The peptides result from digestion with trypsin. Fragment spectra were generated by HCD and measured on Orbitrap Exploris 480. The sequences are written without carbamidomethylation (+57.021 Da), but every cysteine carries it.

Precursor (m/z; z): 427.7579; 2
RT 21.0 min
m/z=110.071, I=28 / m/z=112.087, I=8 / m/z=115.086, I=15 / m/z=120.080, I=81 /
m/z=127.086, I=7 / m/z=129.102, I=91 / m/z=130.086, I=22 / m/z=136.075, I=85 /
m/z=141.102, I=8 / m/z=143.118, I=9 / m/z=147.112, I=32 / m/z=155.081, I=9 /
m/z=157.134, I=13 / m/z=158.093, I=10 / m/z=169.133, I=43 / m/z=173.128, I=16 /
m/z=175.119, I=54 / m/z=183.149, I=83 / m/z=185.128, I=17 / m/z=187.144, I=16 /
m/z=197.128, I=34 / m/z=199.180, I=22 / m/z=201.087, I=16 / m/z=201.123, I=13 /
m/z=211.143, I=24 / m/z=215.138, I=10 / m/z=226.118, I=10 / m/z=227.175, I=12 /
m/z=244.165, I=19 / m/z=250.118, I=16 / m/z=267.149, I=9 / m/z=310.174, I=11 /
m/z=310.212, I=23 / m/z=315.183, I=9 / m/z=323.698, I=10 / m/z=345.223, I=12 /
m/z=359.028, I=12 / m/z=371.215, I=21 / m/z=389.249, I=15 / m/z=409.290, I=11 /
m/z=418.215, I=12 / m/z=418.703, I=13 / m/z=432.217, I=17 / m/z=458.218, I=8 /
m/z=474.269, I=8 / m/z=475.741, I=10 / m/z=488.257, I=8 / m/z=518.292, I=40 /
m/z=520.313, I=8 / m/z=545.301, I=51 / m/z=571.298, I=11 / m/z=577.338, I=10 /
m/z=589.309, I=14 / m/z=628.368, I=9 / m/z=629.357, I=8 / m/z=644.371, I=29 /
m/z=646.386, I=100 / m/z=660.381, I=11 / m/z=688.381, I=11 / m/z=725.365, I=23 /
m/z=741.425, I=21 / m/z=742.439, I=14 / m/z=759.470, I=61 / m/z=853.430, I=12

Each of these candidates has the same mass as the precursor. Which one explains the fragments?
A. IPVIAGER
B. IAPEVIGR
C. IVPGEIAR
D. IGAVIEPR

The answer is A.

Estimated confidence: high, 85%
Runners-up: IPVADALR, very low, 10%
Peak labels for the leading candidate:
175.119: y1
432.217: y4
545.301: y5
644.371: y6
741.425: y7
371.215: y7^2+
211.143: b2
310.212: b3
158.093: y1-17
183.149: a2
112.087: imm R-17